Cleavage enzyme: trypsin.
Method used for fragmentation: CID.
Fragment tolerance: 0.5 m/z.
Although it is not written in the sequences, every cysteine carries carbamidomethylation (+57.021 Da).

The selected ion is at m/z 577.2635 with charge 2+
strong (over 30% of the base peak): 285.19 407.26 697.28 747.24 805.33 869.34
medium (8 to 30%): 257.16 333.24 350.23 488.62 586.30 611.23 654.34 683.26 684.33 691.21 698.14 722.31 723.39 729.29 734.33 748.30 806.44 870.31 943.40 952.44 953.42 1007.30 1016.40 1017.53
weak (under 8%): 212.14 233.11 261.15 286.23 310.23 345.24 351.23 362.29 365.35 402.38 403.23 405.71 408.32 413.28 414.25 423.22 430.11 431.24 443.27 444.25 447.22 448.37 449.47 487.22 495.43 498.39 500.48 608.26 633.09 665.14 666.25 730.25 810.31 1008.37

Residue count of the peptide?
Length: 9 residues.

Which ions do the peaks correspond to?
310.23 -> y2, 407.26 -> y3, 261.15 -> y4++, 608.26 -> y5, 722.31 -> y6, 869.34 -> y7, 1016.40 -> y8, 285.19 -> b2, 633.09 -> b5, 747.24 -> b6, 1007.30 -> b8, 729.29 -> b6-H2O, 257.16 -> a2, 408.32 -> y3 isotope, 748.30 -> b6 isotope, 870.31 -> y7 isotope, 1008.37 -> b8 isotope, 1017.53 -> y8 isotope

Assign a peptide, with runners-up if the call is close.
HFM[+15.9949]NSNPYK - 90%